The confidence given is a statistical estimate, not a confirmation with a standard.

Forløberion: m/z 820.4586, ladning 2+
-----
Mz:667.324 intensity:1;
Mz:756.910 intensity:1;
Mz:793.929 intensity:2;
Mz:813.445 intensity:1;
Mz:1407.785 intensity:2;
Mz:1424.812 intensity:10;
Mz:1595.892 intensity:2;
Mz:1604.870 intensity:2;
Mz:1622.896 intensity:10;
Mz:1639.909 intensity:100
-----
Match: TNHSNILEEILTKK
Confidence: 0.60
Alternative assignments: anything else (0.40)
Neutral mass: 1638.903 Da
Peak annotations:
1639.909 → precursor
1424.812 → y12
1407.785 → y12-NH3
667.324 → b6

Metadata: Species: Phytophthora nicotianae. Conditions of this sample: material: zoospore flagella membrane fraction; time: zoospore stage; medium: V8 liquid medium, then 2% water agar for 7 days, zoospores released in water; extract: membrane-enriched (Mem-PER), SDS-PAGE gel band in-gel tryptic digest. The sample was digested using trypsin. The experiment used timsTOF Pro as its mass spectrometer.